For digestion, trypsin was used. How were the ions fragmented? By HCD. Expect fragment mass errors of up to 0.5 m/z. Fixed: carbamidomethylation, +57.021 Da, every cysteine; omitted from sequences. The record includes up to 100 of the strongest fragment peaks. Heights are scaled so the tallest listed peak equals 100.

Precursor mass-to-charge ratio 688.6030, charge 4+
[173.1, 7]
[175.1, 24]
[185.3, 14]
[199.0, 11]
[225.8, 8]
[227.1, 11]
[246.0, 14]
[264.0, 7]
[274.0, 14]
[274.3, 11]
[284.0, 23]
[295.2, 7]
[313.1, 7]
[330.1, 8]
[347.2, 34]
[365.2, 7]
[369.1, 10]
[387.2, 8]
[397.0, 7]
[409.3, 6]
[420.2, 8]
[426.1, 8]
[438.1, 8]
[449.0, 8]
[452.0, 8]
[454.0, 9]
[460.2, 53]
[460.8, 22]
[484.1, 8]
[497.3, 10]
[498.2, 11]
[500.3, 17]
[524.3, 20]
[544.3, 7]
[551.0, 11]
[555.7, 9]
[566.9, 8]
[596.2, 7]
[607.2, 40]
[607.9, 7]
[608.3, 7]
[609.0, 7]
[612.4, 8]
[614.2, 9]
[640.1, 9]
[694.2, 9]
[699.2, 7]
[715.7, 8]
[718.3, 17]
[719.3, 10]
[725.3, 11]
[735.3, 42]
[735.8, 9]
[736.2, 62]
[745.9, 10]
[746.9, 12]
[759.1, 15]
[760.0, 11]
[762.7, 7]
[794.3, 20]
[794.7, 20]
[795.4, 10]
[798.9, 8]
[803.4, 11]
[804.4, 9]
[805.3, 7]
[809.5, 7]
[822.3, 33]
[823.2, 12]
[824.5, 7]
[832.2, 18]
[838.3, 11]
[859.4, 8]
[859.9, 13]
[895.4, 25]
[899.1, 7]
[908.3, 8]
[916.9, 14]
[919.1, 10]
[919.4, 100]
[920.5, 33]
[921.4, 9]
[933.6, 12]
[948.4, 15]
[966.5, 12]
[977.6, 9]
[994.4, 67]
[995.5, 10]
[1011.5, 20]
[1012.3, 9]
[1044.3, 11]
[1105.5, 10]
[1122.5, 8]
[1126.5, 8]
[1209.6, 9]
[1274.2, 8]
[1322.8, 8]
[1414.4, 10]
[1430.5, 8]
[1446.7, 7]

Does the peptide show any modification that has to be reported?
No.

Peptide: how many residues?
Its length is 25 residues.

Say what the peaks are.
mz,ion
175.1,y1
246.0,a2
274.0,b2
330.1,y3-NH3
347.2,y3
369.1,b3-H2O
387.2,b3
460.2,y4
524.3,b4
607.2,y5
718.3,y6-NH3
719.3,y6-NH3 isotope
735.3,y6
803.4,b15++
822.3,y7
823.2,y7 isotope
838.3,b7
859.9,b16++ or b24+++
895.4,b8
916.9,b17++
919.4,y8
920.5,y8 isotope
966.5,a9
994.4,b9
995.5,b9 isotope
1105.5,b10-NH3 or y21-H2O++
1122.5,b10

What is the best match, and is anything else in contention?
CIIHAENGVKPEGLSLNPSQFLGDR, 99%

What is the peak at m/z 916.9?
m/z 916.9 is identified as b17++, representing the first 17 residues (CIIHAENGVKPEGLSLN), charge 2+.

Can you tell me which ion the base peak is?
The annotation at m/z 919.4 is y8, which stands for the last 8 residues (PSQFLGDR), charge 1+.

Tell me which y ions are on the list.
y1, y3, y4, y5, y6, y7 and y8.